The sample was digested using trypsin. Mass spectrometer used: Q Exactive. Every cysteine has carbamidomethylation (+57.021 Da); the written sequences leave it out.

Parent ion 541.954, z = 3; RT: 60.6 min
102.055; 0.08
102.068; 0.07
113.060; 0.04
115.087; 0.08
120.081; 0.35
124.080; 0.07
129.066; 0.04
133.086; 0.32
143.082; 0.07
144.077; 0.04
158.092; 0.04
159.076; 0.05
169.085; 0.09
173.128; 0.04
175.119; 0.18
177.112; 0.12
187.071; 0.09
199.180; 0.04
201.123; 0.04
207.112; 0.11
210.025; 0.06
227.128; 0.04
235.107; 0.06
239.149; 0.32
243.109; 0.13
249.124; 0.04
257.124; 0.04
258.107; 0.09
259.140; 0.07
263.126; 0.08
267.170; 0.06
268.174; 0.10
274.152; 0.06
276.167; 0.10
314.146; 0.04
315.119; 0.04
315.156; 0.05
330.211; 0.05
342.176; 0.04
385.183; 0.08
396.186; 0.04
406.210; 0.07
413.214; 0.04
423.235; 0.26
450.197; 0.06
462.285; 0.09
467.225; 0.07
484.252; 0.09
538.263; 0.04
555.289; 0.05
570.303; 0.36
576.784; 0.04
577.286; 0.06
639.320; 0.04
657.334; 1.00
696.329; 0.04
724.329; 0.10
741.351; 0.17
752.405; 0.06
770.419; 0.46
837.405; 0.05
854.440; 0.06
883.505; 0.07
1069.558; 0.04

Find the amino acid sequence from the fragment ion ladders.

The precursor is at m/z 541.954, its charge is 3+, and its neutral mass is 1622.840 Da.

y-ion ladder, read starting at the C-terminus, from H2O plus a proton (19.018):
y1 175.119: +156.101 = R
y2 276.167: +101.048 = T
y3 423.235: +147.068 = F
y4 570.303: +147.068 = F
y5 657.334: +87.031 = S
y6 770.419: +113.085 = L/I
y7 883.505: +113.086 = L/I
y9 1069.558: +186.053 = a mass that would fit A + D, or E + G
Mass difference, last y ion to MH+: 554.29 = unidentified residues

Reading from the N-terminal end, the b series starts at a proton (1.007):
b2 143.082: +142.075 = perhaps A + A
b3 257.124: +114.042 = N
b4 385.183: +128.059 = Q
b5 484.252: +99.069 = V
b6 555.289: +71.037 = A
b ion 741.351: +186.062 = a mass that would fit W, or A + D, or E + G
b ion 854.440: +113.089 = L/I

That gives {142.075}NQVA{186.062}LLSFFTR; these steps do not settle the rest. L is written for L/I.

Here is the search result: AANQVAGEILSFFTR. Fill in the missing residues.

Gap 142.075 -> AA (142.074)
Gap 186.062 -> GE (186.064)
The whole peptide comes to 1622.842 Da, against 1622.840 measured.

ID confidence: high
Fragment matches: y5 = 657.33 | y6 = 770.42 | y4 = 570.30 | imm(F) = 120.08 | y3 = 423.24 | y1 = 175.12 | b8 = 741.35 | int NQ = 243.11 | int SF-28 = 207.11 | b8-17 = 724.33 | y2 = 276.17 | int GE = 187.07 | b5 = 484.25 | int AGE = 258.11 | b4 = 385.18 | imm(E) = 102.06 | a2 = 115.09 | y2-17 = 259.14 | y7 = 883.51 | b2 = 143.08 | b5-17 = 467.23 | y3-17 = 406.21 | b9 = 854.44 | int SF = 235.11 | y6-18 = 752.41 | b6 = 555.29 | b9-17 = 837.41 | int GE-28 = 159.08 | int ANQV = 413.21 | int LS = 201.12 | int ANQ = 314.15 | y5-18 = 639.32 | int NQV = 342.18 | b6-17 = 538.26 | y9 = 1069.56 | y1-17 = 158.09 | int LS-28 = 173.13 | int FT = 249.12 | int AG = 129.07 | b3 = 257.12